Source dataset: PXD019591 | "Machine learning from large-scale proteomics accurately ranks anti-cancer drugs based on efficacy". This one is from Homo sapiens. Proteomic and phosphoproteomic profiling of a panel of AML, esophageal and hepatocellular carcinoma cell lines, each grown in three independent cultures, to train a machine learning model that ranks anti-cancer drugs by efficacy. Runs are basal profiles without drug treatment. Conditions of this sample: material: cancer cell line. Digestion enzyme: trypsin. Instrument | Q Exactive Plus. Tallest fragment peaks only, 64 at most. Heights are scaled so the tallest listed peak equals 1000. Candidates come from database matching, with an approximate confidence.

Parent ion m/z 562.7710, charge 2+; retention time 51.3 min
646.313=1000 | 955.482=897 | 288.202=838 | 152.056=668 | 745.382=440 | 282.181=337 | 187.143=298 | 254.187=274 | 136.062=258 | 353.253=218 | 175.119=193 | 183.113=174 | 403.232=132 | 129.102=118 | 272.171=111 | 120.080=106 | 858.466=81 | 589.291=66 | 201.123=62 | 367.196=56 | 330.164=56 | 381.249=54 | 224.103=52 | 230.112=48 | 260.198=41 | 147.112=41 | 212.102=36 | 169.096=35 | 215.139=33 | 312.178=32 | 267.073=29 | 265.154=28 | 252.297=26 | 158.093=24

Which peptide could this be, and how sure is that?
VS[+79.9663]LVGADDLR 0.99

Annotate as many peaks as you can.
y6	646.313
y2	288.202
y7	745.382
b3-H3PO4	282.181
y1	175.119
y3	403.232
y8	858.466
y5	589.291
b4-H3PO4	381.249
b2-H3PO4	169.096
b2	267.073
y1-NH3	158.093

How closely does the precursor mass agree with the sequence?
The calculated m/z comes out at 562.7710, for an error of 0.0 ppm.

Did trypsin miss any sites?
There are none.

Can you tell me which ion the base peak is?
The peak at m/z 646.313 comes from y6, that is, the last 6 residues (GADDLR), charge 1+.

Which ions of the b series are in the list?
b2.